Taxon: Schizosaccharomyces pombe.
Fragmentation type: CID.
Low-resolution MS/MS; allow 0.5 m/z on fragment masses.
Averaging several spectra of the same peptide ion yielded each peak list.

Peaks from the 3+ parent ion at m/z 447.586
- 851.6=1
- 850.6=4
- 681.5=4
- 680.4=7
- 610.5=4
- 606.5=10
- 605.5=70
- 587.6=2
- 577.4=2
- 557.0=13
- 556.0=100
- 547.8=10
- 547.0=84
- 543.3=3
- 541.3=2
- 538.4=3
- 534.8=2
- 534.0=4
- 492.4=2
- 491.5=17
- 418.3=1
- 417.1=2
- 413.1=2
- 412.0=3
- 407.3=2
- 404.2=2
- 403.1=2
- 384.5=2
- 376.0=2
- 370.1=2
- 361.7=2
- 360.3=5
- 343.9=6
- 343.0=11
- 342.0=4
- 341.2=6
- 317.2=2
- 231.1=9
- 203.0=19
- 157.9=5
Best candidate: MVEMGIHILGIK - 0.99
Modified residues: none
Chemical formula: C60H105N15O15S2
Theoretical neutral mass: 1339.7356 Da
Backbone bonds with an ion: 6 of 11
Species: Schizosaccharomyces pombe
Annotation:
  556.0 y10²⁺
  547.0 y10-H2O²⁺
  605.5 y11²⁺
  203.0 a2
  491.5 y9²⁺
  231.1 b2
  680.4 y6
  360.3 b3
  850.6 y8
  543.3 y5
  851.6 y8 iso1